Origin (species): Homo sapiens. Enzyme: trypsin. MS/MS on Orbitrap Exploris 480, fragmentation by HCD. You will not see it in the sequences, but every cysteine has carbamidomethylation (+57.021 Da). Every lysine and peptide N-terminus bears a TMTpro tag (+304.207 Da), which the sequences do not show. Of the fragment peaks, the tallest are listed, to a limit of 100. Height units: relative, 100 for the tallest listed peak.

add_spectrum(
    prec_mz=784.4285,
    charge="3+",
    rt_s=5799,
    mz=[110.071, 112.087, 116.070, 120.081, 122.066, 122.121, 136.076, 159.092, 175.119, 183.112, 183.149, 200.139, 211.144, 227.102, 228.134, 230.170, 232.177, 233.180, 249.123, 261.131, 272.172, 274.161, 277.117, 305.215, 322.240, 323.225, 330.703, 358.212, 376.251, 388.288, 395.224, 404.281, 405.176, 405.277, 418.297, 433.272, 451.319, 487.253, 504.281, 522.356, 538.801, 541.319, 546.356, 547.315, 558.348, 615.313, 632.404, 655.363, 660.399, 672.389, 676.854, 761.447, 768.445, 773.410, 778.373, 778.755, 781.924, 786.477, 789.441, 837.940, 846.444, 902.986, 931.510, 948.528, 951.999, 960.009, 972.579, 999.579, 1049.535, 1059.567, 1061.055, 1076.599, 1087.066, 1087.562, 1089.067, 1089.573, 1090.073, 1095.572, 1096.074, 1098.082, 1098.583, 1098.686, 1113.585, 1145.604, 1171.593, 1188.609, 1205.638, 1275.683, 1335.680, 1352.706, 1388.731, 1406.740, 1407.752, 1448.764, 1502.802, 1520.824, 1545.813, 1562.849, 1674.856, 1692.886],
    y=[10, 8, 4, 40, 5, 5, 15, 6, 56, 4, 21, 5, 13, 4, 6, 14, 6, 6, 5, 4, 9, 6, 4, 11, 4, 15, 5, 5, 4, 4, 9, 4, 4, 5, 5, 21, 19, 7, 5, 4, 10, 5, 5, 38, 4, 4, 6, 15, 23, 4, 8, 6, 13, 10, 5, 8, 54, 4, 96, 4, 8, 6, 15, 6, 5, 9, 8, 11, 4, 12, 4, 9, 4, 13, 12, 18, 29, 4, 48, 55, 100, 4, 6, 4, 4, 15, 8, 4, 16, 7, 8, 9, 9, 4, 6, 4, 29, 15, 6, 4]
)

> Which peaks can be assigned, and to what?
112.087 (R-NH3 immonium), 120.081 (F immonium), 136.076 (Y immonium), 175.119 (y_1), 183.149 (internal-PL-CO), 200.139 (internal-NL-CO), 211.144 (internal-PL), 227.102 (internal-EP), 228.134 (internal-NL), 249.123 (internal-FE-CO), 277.117 (internal-FE), 305.215 (tag ion), 358.212 (internal-PLF), 405.176 (internal-FEQ), 405.277 (a_1), 433.272 (b_1), 487.253 (internal-EPLF), 538.801 (y_8^2), 541.319 (y_4-NH3), 547.315 (b_2), 558.348 (y_4), 615.313 (internal-PLFEQ), 632.404 (a_3), 655.363 (y_5-NH3), 660.399 (b_3), 672.389 (y_5), 676.854 (y_10^2), 761.447 (a_4), 768.445 (y_6-NH3), 773.410 (y_12-NH3^2), 778.373 (internal-PLFEQY), 778.755 (parent-NH3^3), 781.924 (y_12^2), 789.441 (b_4), 837.940 (y_13-NH3^2), 846.444 (y_13^2), 902.986 (y_14^2), 931.510 (y_7-NH3), 948.528 (y_7), 960.009 (y_15^2), 999.579 (b_6), 1059.567 (y_8-NH3), 1076.599 (y_8), 1188.609 (y_9-NH3), 1205.638 (y_9), 1275.683 (b_8), 1335.680 (y_10-NH3), 1352.706 (y_10), 1448.764 (y_11-NH3), 1545.813 (y_12-NH3), 1562.849 (y_12), 1674.856 (y_13-NH3)

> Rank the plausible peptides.
QNLEPLFEQYINNLRR
Chance of being right: 0.99

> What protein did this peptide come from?
Keratin, type II cytoskeletal 5 (KRT5, P13647), residues 213 to 228; it is shared, with other genes numbering 3.

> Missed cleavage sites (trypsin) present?
Yes, 1: after R15.

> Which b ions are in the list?
b1, b2, b3, b4, b6 and b8.